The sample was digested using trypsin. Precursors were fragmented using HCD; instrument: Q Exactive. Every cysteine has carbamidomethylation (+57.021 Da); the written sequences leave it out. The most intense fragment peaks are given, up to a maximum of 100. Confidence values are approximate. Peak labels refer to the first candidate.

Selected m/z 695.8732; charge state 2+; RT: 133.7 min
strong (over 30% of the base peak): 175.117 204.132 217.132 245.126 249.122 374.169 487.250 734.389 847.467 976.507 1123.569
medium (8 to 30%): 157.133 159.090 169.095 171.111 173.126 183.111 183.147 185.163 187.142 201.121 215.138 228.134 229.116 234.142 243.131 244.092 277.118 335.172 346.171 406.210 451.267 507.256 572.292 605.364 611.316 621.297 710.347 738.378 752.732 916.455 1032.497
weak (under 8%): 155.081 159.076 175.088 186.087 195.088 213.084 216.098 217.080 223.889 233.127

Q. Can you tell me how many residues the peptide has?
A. It contains 13 residues.

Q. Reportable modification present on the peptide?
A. Modifications to report: none.

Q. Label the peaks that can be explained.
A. y2 +GK at 204.132, y3 +M at 335.172, y4 +A at 406.210, y5 +T at 507.256, y6 +N at 621.297, y8 +II at 847.467, y9 +E at 976.507, y10 +F at 1123.569, b2 +GL at 171.111, int PFE at 374.169, int LPFE at 487.250

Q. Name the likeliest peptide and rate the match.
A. GLPFEIINTAMGK
Match probability: 99%

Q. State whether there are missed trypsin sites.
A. Zero.